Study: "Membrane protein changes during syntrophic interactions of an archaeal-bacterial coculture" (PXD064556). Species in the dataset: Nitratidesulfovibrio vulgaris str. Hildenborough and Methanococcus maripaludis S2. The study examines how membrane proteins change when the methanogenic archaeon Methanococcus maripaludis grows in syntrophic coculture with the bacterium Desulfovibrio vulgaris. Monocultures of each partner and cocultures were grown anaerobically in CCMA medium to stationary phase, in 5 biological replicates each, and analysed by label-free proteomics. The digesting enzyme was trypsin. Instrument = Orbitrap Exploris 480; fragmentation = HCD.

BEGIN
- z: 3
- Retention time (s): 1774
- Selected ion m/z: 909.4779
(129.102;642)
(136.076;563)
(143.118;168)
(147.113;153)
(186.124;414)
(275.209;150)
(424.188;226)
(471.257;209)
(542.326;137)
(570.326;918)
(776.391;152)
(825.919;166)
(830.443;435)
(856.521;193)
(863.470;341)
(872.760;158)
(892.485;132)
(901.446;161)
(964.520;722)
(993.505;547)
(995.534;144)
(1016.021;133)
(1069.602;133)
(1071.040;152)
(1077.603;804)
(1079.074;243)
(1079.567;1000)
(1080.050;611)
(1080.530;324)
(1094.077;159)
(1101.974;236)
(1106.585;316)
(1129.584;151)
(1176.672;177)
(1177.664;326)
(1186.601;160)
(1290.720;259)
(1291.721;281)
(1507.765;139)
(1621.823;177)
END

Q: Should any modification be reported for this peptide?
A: No, none to report.

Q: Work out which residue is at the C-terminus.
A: Lysine [K].

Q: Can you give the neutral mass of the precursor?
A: 2725.412 Da, the result of (m/z minus 1.00728) times 3.

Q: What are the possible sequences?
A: GLGKDVPYYINSENVITSQEMLKK (high)

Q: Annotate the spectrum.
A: 570.326 b(6); 1077.603 y(9); 964.520 y(8); 129.102 y(1)-H2O; 136.076 Y immonium; 993.505 b(9); 830.443 b(8); 186.124 internal GK; 863.470 y(7); 1106.585 b(10); 1291.721 y(11) 13C; 1290.720 y(11); 424.188 internal PYY; 471.257 b(5); 1176.672 y(10); 143.118 a(2); 147.113 y(1); 275.209 y(2)

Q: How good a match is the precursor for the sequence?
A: The expected m/z is 909.4738, making the error +4.5 ppm.

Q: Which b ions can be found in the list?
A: b5, b6, b8, b9 and b10.

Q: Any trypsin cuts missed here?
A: No cut occurred after K4 and K23, so the count is 2.